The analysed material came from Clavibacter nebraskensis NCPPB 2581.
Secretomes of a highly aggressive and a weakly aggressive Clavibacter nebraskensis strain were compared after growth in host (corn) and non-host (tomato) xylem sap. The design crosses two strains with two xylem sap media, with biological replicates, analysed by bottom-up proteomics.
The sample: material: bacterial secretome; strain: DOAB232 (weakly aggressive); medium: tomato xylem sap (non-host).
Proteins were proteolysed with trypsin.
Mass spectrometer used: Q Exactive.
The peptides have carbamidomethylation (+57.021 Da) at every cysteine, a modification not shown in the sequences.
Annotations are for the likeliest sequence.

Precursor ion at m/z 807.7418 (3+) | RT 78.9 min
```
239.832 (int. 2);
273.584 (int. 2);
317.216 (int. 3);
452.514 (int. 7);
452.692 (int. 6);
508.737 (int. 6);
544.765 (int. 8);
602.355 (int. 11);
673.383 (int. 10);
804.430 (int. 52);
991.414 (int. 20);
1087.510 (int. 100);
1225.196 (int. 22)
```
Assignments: 317.22 (y3), 602.36 (y6), 673.38 (y7), 804.43 (y8), 1087.51 (b11)
Suggested sequence: APDASSNPYLAFAAQLMAGIDGIK
ID confidence: 0.60
Measured neutral mass: 2420.204 Da